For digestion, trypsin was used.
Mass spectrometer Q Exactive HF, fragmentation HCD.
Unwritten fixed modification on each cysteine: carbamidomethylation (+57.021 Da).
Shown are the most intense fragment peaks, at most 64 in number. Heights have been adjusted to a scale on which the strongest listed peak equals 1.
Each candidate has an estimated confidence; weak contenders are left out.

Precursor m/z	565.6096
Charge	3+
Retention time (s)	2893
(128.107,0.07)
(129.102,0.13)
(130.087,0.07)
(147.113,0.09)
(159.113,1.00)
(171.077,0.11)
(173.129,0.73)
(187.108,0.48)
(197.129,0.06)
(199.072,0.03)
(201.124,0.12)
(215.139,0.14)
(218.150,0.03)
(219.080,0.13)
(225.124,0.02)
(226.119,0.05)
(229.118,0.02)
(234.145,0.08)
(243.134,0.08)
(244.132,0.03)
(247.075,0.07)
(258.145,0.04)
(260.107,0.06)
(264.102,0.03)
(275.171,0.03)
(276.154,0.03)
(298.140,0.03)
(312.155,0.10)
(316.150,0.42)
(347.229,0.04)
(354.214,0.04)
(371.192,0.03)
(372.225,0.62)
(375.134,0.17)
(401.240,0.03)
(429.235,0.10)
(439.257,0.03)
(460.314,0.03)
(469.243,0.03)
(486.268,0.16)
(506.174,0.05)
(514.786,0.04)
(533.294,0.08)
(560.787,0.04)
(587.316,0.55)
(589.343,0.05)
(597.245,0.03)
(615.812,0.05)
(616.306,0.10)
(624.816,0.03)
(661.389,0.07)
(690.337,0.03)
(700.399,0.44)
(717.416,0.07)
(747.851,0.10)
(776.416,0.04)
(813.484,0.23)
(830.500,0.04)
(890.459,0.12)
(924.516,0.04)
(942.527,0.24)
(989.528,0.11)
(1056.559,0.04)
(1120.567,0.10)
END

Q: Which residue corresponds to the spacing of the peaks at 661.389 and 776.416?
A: Observed 115.027, residue mass 115.027, matched to aspartate (D).

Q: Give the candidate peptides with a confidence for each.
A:
- TVDMQMVNDKGSLEK | 99%

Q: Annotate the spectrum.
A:
129.102: y1-H2O
130.087: y1-NH3
147.113: y1
173.129: a2
201.124: b2
258.145: y2-H2O
276.154: y2
298.140: b3-H2O
316.150: b3
375.134: internal DMQ
506.174: internal DMQM
533.294: y5
560.787: y10++
615.812: y11-H2O++
616.306: y11-NH3++
624.816: y11++
661.389: y6
690.337: y12++
747.851: y13++
776.416: y7
890.459: y8
989.528: y9
1120.567: y10
Likely also present: SVELITNPGAK (2+), giving b2 187.108, y2 218.150, y3 275.171, y4 372.225, b4 429.235, y5 486.268, y6 587.316, y7 700.399, y8 813.484, y9 942.527